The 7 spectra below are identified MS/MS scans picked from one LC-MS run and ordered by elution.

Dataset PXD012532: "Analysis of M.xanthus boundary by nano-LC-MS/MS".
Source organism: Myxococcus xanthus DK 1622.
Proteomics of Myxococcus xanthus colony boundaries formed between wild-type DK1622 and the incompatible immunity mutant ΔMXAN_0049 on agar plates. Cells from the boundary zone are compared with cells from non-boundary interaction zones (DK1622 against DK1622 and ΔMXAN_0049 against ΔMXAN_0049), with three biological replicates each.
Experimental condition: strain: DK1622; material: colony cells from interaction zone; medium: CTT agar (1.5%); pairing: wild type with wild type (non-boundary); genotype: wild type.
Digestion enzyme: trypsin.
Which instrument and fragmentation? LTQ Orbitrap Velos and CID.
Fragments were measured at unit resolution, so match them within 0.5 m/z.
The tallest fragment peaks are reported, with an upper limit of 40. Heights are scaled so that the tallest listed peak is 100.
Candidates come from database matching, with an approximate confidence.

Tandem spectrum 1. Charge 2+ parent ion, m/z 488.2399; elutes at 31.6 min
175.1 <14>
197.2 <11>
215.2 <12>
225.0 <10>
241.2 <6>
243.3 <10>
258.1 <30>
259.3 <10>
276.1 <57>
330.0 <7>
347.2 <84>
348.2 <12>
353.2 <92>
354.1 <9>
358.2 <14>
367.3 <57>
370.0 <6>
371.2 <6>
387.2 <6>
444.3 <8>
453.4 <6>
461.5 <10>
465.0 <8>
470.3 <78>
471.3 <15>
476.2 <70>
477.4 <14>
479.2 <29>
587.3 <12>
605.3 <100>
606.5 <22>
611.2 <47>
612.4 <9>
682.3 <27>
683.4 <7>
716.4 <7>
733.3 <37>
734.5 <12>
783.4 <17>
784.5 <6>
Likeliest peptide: EIQEEATR
Posterior probability: 0.99
Theoretical neutral mass: 974.4669 Da
From protein: TIGR04563 family protein (MXAN_4361, Q1D489)
Location: 71-78
Residues whose order the peaks leave open: E1-I2
Explained peaks: 605.3 y5, 353.2 b3-H2O, 347.2 y3, 476.2 y4, 276.1 y2, 367.3 y6++, 611.2 b5-H2O, 733.3 y6, 479.2 precursor-H2O++, 682.3 b6-H2O, 606.5 y5 iso1, 783.4 b7-H2O, 477.4 y4 iso1, 358.2 y6-H2O++, 175.1 y1, 215.2 a2, 734.5 y6 iso1, 587.3 y5-H2O, 225.0 b2-H2O, 243.3 b2, 612.4 b5-H2O iso1, 716.4 y6-NH3, 683.4 b6-H2O iso1, 784.5 b7-H2O iso1, 371.2 b3

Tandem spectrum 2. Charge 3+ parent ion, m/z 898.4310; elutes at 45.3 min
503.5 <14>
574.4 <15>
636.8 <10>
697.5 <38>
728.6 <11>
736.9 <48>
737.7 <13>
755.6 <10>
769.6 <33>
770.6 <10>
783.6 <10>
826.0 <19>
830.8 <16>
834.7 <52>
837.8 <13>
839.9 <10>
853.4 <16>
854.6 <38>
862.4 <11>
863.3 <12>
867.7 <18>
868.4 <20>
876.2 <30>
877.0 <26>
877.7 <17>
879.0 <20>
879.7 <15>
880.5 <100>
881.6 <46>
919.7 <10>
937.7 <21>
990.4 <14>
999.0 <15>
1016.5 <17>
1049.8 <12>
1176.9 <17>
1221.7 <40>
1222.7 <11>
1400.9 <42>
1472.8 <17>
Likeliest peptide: HTGGGSVTPTPTQPQAC(cam)DAQQAQISR
Posterior probability: 0.90
Theoretical neutral mass: 2692.2623 Da
From protein: Lipoprotein (MXAN_7089, Q1CWM1)
Location: 20-45
Residues whose order the peaks leave open: H1-V7, P9-Q13, P14-A16, D18-Q21, Q23-R26
Explained peaks: 736.9 y13++, 1221.7 b13, 697.5 b8, 867.7 a10, 1176.9 y10, 1472.8 y13, 1016.5 y9, 877.7 b10-H2O, 830.8 y7 or b17-H2O++, 574.4 y5, 999.0 y18++, 503.5 y4, 1049.8 y19++, 1222.7 b13 iso1

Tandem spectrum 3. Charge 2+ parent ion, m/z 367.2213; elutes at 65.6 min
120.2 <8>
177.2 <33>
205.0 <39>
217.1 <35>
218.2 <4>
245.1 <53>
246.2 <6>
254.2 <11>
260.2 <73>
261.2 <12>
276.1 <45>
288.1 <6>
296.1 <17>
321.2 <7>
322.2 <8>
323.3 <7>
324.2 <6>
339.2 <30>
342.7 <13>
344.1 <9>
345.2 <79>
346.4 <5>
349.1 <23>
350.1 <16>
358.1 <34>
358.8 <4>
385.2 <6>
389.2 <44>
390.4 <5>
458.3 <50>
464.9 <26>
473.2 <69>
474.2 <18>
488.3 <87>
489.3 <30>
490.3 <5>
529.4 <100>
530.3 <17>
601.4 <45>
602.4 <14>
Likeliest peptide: GFALGLR
Posterior probability: 0.98
Theoretical neutral mass: 732.4283 Da
From protein: Outer membrane protein beta-barrel domain-containing protein (MXAN_7317, Q1CVZ3)
Location: 35-41
Residues whose order the peaks leave open: G1-F2, L6-R7
Explained peaks: 529.4 y5, 345.2 y3, 458.3 y4, 276.1 b3, 389.2 b4, 205.0 b2, 358.1 precursor-H2O++, 530.3 y5 iso1, 120.2 F immonium, 288.1 y2, 390.4 b4 iso1

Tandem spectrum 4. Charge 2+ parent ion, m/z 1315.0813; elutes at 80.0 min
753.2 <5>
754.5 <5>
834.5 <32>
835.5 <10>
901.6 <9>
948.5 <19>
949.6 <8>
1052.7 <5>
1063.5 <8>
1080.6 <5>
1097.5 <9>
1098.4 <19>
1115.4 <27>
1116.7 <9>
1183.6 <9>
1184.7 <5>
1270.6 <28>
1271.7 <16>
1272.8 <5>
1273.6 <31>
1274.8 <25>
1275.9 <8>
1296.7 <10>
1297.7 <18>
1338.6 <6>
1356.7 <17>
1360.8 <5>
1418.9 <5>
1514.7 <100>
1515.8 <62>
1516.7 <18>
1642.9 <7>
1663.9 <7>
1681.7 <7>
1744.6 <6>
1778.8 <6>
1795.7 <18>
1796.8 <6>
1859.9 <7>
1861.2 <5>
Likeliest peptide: DVNNDGGVDTQPGSPDLNPNFDWR
Posterior probability: 0.90
Theoretical neutral mass: 2628.1477 Da
From protein: Porin (MXAN_3553, Q1D6H7)
Location: 382-405
Residues whose order the peaks leave open: D1-T10, P12-G13, P15-L17, P19-R24
Explained peaks: 1514.7 y13, 1515.8 y13 iso1, 834.5 y6, 1273.6 y10, 1115.4 b11, 1274.8 y10 iso1, 1098.4 b11-NH3, 948.5 y7, 1795.7 b18, 1356.7 b14, 835.5 y6 iso1, 1097.5 b11-H2O, 949.6 y7 iso1, 1642.9 y14, 1663.9 b17-H2O, 1681.7 b17, 1338.6 b14-H2O, 1796.8 b18 iso1, 1778.8 b18-NH3, 753.2 b8-H2O, 1360.8 y11, 754.5 b8-NH3

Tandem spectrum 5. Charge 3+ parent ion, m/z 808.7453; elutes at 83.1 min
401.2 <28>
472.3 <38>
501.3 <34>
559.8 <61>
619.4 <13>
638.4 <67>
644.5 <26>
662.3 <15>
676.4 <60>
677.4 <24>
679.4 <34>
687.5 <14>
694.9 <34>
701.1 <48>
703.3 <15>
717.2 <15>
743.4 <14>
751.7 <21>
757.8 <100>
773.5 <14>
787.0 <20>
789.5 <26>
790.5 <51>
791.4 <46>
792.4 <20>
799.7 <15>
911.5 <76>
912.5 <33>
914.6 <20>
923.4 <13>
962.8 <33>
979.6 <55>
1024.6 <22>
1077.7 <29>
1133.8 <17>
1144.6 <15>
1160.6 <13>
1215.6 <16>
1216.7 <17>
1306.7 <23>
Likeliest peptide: AGPEGHIFNLGHGILPPTDPDAAK
Posterior probability: 0.90
Theoretical neutral mass: 2423.2234 Da
From protein: Uroporphyrinogen decarboxylase (hemE, Q1D1F0)
Location: 305-328
Residues whose order the peaks leave open: A1-I7, F8-N9, G11-I14, T18-D19, P20-K24
Explained peaks: 757.8 b15++, 911.5 y9, 701.1 b14++, 501.3 y5, 694.9 y14++, 912.5 y9 iso1, 962.8 b19++, 644.5 b13++ or b7-H2O, 1024.6 y10, 751.7 y15++, 717.2 y7, 799.7 y16-H2O++, 662.3 b7, 923.4 b9

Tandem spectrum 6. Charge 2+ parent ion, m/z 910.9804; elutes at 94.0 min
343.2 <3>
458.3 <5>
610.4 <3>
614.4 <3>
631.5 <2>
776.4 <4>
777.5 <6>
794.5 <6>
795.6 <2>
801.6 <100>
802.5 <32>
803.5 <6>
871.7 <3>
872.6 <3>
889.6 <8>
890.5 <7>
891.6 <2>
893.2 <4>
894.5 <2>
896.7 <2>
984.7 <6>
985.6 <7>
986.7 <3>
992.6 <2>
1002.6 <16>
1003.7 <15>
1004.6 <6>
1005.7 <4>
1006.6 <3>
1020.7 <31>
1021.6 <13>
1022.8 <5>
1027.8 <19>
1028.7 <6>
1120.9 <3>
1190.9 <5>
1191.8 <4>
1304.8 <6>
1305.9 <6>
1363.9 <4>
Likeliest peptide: TASSGLNYLIPFVDAPR
Posterior probability: 0.90
Theoretical neutral mass: 1819.9468 Da
From protein: Protein QmcA (MXAN_3984, Q1D5A9)
Location: 42-58
Residues whose order the peaks leave open: T1-L6, P11-V13, A15-R17
Explained peaks: 801.6 y7, 802.5 y7 iso1, 1020.7 b10, 1027.8 y9, 1002.6 b10-H2O, 1021.6 b10 iso1, 889.6 b9-H2O, 1304.8 y11, 794.5 b8, 1305.9 y11 iso1, 1028.7 y9 iso1, 777.5 b8-NH3, 1190.9 y10, 458.3 y4, 776.4 b8-H2O, 1191.8 y10 iso1, 1363.9 b13, 343.2 y3, 614.4 b7-NH3, 795.6 b8 iso1, 992.6 a10, 896.7 y8-H2O, 631.5 b7

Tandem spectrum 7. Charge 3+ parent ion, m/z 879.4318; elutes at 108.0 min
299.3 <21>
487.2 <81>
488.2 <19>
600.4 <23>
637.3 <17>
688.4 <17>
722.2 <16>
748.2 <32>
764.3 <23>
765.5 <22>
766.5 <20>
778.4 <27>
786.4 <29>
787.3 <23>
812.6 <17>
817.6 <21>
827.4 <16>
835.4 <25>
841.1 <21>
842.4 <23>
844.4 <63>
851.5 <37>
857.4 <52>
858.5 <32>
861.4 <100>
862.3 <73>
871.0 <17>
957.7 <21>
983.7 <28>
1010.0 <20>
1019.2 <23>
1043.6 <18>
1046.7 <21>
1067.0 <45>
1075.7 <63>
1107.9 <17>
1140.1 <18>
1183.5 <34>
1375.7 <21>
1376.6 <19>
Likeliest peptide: YDVQALYGGNGDLSLLLGNQWSPR
Posterior probability: 0.90
Theoretical neutral mass: 2635.3031 Da
Residues whose order the peaks leave open: Y1-N10, G11-L16, G18-Q20, W21-R24
Explained peaks: 844.4 y7, 1183.5 y10 or b22++, 778.4 y14++, 835.4 y15++ or b7-H2O, 957.7 y8, 1046.7 b20++, 827.4 y7-NH3